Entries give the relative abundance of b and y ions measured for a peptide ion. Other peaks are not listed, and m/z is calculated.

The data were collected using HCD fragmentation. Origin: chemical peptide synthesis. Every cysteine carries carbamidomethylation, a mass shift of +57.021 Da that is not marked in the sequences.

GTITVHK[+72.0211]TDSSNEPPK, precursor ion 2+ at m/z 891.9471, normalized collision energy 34
147.113, 5 = y_1+
244.166, 34 = y_2+
341.218, 100 = y_3+
373.208, 10 = b_4+
609.336, 13 = b_6+
656.312, 14 = y_11++
705.847, 8 = y_12++
758.368, 10 = y_7+
809.452, 11 = b_7+
873.395, 5 = y_8+
974.443, 23 = y_9+
1025.526, 7 = b_9+
1174.559, 17 = y_10+
1199.590, 4 = b_11+
1311.618, 28 = y_11+
1313.633, 7 = b_12+
1410.686, 4 = y_12+
1442.676, 19 = b_13+
1511.734, 5 = y_13+

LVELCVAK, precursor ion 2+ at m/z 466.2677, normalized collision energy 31
147.113, 16 = y_1+
213.160, 33 = b_2+
218.150, 11 = y_2+
295.670, 1 = y_5++
317.218, 10 = y_3+
342.202, 4 = b_3+
409.726, 3 = y_7++
455.286, 1 = b_4+
477.249, 13 = y_4+
590.333, 22 = y_5+
615.317, 1 = b_5+
719.376, 100 = y_6+
818.444, 26 = y_7+

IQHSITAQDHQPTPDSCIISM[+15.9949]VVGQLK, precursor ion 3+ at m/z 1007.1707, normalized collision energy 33
147.113, 37 = y_1+
242.150, 43 = b_2+
260.197, 24 = y_2+
290.166, 8 = b_5++
379.209, 79 = b_3+
388.255, 10 = y_3+
445.277, 100 = y_4+
466.241, 35 = b_4+
544.345, 43 = y_5+
566.281, 14 = b_10++
579.325, 22 = b_5+
630.310, 49 = b_11++
643.414, 22 = y_6+
680.373, 14 = b_6+
729.360, 16 = b_13++
751.410, 10 = b_7+
790.449, 10 = y_7+
877.481, 65 = y_8+
879.468, 14 = b_8+
990.565, 46 = y_9+
994.495, 33 = b_9+
1103.649, 19 = y_10+
1131.554, 32 = b_10+
1259.613, 46 = b_11+
1288.118, 46 = b_23++

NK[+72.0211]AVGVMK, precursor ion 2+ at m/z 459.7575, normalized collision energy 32
147.113, 39 = y_1+
243.140, 4 = b_4++
267.159, 1 = y_5++
278.153, 46 = y_2+
315.166, 64 = b_2+
377.222, 4 = y_3+
386.203, 19 = b_3+
402.736, 8 = y_7++
434.243, 32 = y_4+
485.272, 2 = b_4+
533.312, 43 = y_5+
542.293, 4 = b_5+
604.349, 100 = y_6+
641.362, 2 = b_6+
804.465, 14 = y_7+

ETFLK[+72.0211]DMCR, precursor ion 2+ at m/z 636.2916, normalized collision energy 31
175.119, 100 = y_1+
231.098, 54 = b_2+
378.166, 26 = b_3+
894.417, 2 = y_6+
1041.486, 4 = y_7+